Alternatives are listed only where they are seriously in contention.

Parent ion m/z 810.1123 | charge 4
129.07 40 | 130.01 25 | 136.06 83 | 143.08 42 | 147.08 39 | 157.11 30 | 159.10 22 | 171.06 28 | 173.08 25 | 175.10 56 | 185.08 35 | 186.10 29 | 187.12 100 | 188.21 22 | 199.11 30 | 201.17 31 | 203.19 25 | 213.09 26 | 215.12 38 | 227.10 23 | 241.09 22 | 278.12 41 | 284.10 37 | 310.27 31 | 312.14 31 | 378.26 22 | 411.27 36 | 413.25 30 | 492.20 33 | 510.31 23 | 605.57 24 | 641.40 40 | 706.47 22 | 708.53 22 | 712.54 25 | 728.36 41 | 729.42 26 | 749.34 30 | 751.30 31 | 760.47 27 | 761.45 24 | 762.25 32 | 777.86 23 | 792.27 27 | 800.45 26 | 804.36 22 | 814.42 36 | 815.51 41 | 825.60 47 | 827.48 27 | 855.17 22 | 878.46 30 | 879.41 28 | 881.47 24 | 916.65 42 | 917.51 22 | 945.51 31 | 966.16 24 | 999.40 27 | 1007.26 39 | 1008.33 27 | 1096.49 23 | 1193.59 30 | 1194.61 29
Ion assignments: 136.06 [immonium Y]; 157.11 [y1-H2O]; 175.10 [y1]; 187.12 [a2]; 215.12 [b2]; 312.14 [y2]; 378.26 [b3]; 411.27 [y3]; 413.25 [y7++]; 492.20 [b4]; 510.31 [y4]; 641.40 [y5]; 728.36 [y6]; 825.60 [y7]; 999.40 [y9]; 1096.49 [y10]; 1193.59 [y11]; 1194.61 [y11 isotope]
Interpretation: TLYNVEEEDNTPSTHFS[+79.9663]PPSSPSMVVHR
Match probability: 0.65
Lower-ranked matches: TLYNVEEEDNT[+79.9663]PSTHFSPPSSPSMVVHR (prob. 0.10); TLYNVEEEDNTPS[+79.9663]THFSPPSSPSMVVHR (prob. 0.10); TLYNVEEEDNTPST[+79.9663]HFSPPSSPSMVVHR (prob. 0.10)
Organism: Mus musculus; Precursor neutral mass: 3236.420 Da

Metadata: Source organism: Mus musculus. The spectra were recorded on Orbitrap Fusion Lumos. Fragment m/z values are accurate only to about 0.5.